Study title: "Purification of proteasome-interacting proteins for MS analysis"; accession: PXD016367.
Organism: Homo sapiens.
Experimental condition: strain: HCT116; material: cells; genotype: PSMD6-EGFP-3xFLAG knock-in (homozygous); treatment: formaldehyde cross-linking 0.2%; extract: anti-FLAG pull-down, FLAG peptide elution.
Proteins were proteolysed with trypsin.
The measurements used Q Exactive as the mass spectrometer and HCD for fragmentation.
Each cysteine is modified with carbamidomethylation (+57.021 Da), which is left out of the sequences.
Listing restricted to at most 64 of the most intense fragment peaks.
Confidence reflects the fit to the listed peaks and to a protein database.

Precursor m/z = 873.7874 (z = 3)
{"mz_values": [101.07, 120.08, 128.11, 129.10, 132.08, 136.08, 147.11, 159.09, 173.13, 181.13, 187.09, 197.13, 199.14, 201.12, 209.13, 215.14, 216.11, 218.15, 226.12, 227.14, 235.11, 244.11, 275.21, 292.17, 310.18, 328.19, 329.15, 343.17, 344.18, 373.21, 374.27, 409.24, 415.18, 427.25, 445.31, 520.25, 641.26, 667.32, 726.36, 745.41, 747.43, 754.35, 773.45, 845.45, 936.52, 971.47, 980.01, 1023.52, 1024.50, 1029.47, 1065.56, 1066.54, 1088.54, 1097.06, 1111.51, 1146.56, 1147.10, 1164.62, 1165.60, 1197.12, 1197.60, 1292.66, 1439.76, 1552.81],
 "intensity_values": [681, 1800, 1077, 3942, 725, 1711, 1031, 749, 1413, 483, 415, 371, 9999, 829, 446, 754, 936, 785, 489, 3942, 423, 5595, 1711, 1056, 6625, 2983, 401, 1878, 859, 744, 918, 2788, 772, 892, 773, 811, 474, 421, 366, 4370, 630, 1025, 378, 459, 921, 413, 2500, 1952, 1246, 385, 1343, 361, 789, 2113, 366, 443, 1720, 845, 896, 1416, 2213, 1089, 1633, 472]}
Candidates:
1. [Acetyl]-AITVFSPDGHLFQVEYAQEAVKK: likely
Measured neutral mass: 2618.340 Da
Explained peaks: 147.11 y1, 275.21 y2, 374.27 y3, 445.31 y4, 773.45 y7, 936.52 y8, 1065.56 y9, 1164.62 y10, 1292.66 y11, 1439.76 y12, 1552.81 y13, 845.45 y14 2+, 980.01 y17 2+, 1097.06 y19 2+, 1197.12 y21 2+, 227.14 b2, 328.19 b3, 427.25 b4, 1023.52 b18 2+, 129.10 y1-H2O, 971.47 y17-NH3 2+, 1088.54 y19-NH3 2+, 209.13 b2-H2O, 310.18 b3-H2O, 409.24 b4-H2O, 199.14 a2, 173.13 int(TV-CO), 197.13 int(IT-H2O), 201.12 int(TV), 215.14 int(IT), 235.11 int(FS), 329.15 int(AQE), 520.25 int(PDGHL), 667.32 int(PDGHLF), 101.07 imm Q, 120.08 imm F, 136.08 imm Y